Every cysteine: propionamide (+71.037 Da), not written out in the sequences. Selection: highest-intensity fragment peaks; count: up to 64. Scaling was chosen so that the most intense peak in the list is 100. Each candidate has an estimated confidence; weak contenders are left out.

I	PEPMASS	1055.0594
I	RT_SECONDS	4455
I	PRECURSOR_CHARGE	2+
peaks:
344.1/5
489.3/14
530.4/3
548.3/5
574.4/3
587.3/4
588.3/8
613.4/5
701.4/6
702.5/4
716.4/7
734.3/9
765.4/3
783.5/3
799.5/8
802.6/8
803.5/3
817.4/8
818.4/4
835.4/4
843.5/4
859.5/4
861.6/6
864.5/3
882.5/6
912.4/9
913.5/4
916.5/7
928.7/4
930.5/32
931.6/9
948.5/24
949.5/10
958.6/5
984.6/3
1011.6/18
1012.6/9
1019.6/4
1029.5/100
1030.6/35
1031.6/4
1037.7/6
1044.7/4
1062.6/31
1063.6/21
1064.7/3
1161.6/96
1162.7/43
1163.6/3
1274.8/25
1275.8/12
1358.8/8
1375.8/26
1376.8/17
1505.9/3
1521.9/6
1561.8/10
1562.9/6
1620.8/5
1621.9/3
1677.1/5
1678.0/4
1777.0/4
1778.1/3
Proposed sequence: FTLADGETLVPYTLVGVEGK - 99%
Modifications: none; Molecular formula: C97H153N21O31; Intensity explained: 81%; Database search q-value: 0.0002; Residues the ladder does not order: F1-D5, G6-E7, P11-Y12, G16-V17, E18-K20
Fragment assignments:
ion	m/z
y(5)	489.3
y(6)	588.3
y(7)	701.4
y(8)	802.6
y(10)	1062.6
y(11)	1161.6
y(12)	1274.8
y(13)	1375.8
y(15)	1561.8
b(5)	548.3
b(7)	734.3
b(8)	835.4
b(9)	948.5
b(14)	1521.9
b(15)	1620.8
b(17)	1777.0
y(10)-18	1044.7
y(13)-17	1358.8
b(5)-18	530.4
b(6)-18	587.3
b(7)-18	716.4
b(8)-18	817.4
b(9)-18	930.5
b(10)-18	1029.5
a(10)	1019.6
y(8) M+1	803.5
b(8)-18 M+1	818.4
b(9)-18 M+1	931.6
b(9) M+1	949.5
b(10)-18 M+1	1030.6
y(10) M+1	1063.6
y(11) M+1	1162.7
y(12) M+1	1275.8
y(13) M+1	1376.8
y(15) M+1	1562.9
b(15) M+1	1621.9
b(17) M+1	1778.1

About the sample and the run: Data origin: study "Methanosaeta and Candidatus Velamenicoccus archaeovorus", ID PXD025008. Sample details: run type: fraction series; organism: Methanosaeta and Candidatus Velamenicoccus archaeovorus (enrichment culture); material: cells; medium: methanogenic medium with limonene as carbon source; extract: 10 000 S pellet (10kS cells); fraction: gel slice 04. The peptides come from proteins digested with trypsin. MS/MS on LTQ Orbitrap Velos, fragmentation by CID. Low-resolution MS/MS; allow 0.5 m/z on fragment masses.